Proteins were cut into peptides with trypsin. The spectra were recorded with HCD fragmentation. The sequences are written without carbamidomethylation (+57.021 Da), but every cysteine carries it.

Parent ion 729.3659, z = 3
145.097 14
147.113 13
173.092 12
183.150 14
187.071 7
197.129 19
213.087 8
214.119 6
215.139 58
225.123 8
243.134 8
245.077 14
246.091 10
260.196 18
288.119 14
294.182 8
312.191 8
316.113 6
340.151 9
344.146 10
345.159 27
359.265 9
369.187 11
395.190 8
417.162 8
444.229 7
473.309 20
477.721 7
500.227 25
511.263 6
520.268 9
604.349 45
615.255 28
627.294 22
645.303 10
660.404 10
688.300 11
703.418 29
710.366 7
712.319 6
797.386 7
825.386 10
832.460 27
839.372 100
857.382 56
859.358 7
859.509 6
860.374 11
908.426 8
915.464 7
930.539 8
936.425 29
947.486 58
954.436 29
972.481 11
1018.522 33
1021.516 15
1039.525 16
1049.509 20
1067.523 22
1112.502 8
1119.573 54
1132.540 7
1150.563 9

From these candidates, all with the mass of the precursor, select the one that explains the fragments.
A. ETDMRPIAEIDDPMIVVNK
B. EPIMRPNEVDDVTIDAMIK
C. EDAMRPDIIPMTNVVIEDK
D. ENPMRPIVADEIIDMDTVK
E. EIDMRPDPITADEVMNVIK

Option E.

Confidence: 0.99
Marked peaks: TA-CO internal (145.10), y1 (147.11), TA internal (173.09), AD internal (187.07), PD internal (213.09), NV internal (214.12), a2 (215.14), b2-H2O (225.12), b2 (243.13), DE internal (245.08), MN internal (246.09), y2 (260.20), TAD internal (288.12), PIT-H2O internal (294.18), PIT internal (312.19), ADE internal (316.11), b3-H2O (340.15), DEV internal (344.15), VMN internal (345.16), y3 (359.27), RPD internal (369.19), TADE internal (417.16), VMNV internal (444.23), y4 (473.31), b8++ (477.72), DMRP internal (500.23), y5 (604.35), b5-H2O (627.29), b5 (645.30), y6 (703.42), y7 (832.46), b7-H2O (839.37), b7 (857.38), b8-H2O (936.43), y8 (947.49), b8 (954.44), y17++ (972.48), y9 (1018.52), a9 (1039.53), b9-H2O (1049.51), b9 (1067.52), y10 (1119.57), b10-H2O (1150.56)